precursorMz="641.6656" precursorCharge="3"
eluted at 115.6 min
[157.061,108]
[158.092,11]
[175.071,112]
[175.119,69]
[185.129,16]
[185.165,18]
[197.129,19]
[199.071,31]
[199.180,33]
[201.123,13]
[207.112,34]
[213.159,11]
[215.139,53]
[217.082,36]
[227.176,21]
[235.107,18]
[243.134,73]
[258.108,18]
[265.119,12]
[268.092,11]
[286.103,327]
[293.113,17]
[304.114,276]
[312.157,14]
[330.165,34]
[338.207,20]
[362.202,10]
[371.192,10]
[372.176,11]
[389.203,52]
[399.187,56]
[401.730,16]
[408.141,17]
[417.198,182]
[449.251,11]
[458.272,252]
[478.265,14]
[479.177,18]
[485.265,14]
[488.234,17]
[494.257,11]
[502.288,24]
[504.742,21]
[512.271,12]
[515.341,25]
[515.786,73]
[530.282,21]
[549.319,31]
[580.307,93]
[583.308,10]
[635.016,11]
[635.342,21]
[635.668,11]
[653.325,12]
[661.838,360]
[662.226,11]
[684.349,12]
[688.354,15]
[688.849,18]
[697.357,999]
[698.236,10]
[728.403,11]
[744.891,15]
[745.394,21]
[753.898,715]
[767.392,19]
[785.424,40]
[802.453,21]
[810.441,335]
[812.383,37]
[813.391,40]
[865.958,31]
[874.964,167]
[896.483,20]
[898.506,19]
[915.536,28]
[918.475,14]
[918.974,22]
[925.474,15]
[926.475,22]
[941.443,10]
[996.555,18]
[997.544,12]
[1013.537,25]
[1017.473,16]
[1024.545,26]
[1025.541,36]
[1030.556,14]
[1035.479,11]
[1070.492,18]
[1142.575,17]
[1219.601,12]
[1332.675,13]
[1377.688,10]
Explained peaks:
ion	m/z
y1 +R	175.119
y4 +AIR	515.341
y7 +GTE	802.453
y7++	401.730
y8 +L	915.536
y8++	458.272
y9 +D	1030.556
y9++	515.786
y10++ +E	580.307
y11++ +Y	661.838
y12++ +A	697.357
y13++ +I	753.898
y14++ +L	810.441
y15++ +E	874.964
y16++ +S	918.475
b2 +SS	175.071
b3 +E	304.114
b4 +L	417.198
b5 +I	530.282
y1-NH3	158.092
y6-NH3	728.403
y7-NH3	785.424
y8-NH3	898.506
y9-NH3	1013.537
y10-NH3	1142.575
y11-NH3++	653.325
y12-H2O++	688.354
y12-NH3++	688.849
y13-H2O++	744.891
y15-H2O++	865.958
b2-H2O	157.061
b3-H2O	286.103
b4-H2O	399.187
b5-H2O	512.271
b6-H2O	583.308
a4	389.203
a5	502.288
prec-H2O+++	635.668
int IA	185.129
int SE-H2O	199.071
int LI-CO	199.180
int AY-CO	207.112
int EL-CO	215.139
int SE	217.082
int LI	227.176
int AY	235.107
int EL	243.134
int YE-CO	265.119
int YE	293.113
int SEL-H2O	312.157
int SEL	330.165
int YED	408.141
int AYED	479.177
y13-H2O++ isotope	745.394
y16++ isotope	918.974
Peptide call: SSELIAYEDLGTEAIRR (0.99)
PTMs: none; Formula: C82H135N23O30; Monoisotopic mass: 1921.9745 Da; Matched intensity: 88%; Backbone bonds with an ion: 12 of 16; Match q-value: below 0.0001; Taxon: Aquifex aeolicus; Observed mass: 1921.975 Da
Looks chimeric with: SNRPVEEIVKEYLSQK, charge 3, m/z 640.35; its peaks: y3 362.202, y6 767.392, b8 925.474, b9 1024.545

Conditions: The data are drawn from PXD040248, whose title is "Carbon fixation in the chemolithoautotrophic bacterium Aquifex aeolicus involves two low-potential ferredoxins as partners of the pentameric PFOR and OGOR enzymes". Species of origin: Aquifex aeolicus. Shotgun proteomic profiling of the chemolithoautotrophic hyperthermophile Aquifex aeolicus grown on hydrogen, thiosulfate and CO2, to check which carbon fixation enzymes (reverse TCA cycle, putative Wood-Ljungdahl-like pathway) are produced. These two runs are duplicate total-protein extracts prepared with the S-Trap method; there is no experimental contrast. Sample conditions: strain: VF5; material: cells; medium: SME mineral medium with H2/CO2 and thiosulfate; time: late exponential phase; extract: soluble fraction. The digest was prepared with trypsin. The mass spectrometer used was Q Exactive, with HCD as the fragmentation method.